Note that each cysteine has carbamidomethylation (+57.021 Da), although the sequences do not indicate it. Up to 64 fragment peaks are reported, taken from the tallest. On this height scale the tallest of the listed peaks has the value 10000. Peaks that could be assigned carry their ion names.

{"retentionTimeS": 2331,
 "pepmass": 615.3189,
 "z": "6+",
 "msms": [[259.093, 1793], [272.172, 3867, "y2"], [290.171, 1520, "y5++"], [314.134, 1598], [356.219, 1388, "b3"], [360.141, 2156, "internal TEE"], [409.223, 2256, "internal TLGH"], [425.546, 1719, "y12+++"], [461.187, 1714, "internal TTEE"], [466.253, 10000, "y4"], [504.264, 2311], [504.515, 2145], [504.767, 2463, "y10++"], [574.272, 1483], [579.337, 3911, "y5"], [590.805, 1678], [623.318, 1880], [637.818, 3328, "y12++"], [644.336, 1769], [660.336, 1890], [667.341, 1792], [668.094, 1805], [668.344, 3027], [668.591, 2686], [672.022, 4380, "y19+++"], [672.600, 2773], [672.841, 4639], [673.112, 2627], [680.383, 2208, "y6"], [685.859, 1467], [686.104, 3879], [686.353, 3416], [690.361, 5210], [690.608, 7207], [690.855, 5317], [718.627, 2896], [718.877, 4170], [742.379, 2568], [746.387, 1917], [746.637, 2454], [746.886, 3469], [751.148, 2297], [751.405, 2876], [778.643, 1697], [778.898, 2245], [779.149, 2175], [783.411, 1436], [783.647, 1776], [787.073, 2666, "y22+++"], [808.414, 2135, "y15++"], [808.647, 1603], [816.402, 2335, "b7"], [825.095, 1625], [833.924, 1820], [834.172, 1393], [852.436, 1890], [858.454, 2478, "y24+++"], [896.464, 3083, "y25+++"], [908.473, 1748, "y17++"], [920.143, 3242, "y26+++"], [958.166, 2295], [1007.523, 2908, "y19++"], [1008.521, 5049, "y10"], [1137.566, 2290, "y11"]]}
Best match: LEITTEELANTIHAHPTLSEIVHEGAEATLGHPR
Probability correct: 99%
Mods: none; Formula: C160H256N46O54; Theoretical neutral mass: 3685.8700 Da; Mass error: -0.1 ppm; Matched intensity: 40%; Order taken from the database: L1-I3, T4-E7, T11-I12, H13-H15, P16-T17, L18-S19, E20-V22, G25-A28, G31-H32, P33-R34

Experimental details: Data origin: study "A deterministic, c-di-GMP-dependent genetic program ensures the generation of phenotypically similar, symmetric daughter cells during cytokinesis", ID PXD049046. The sample analysed here came from Myxococcus xanthus. Conditions of this sample: material: cells; treatment: biotin 100 µM and cephalexin 35 µg/ml; time: 4 h; medium: 1% CTT liquid medium; extract: streptavidin enrichment of biotinylated proteins, on-bead tryptic digest. enzyme=trypsin. Setup: Orbitrap Exploris 480, HCD.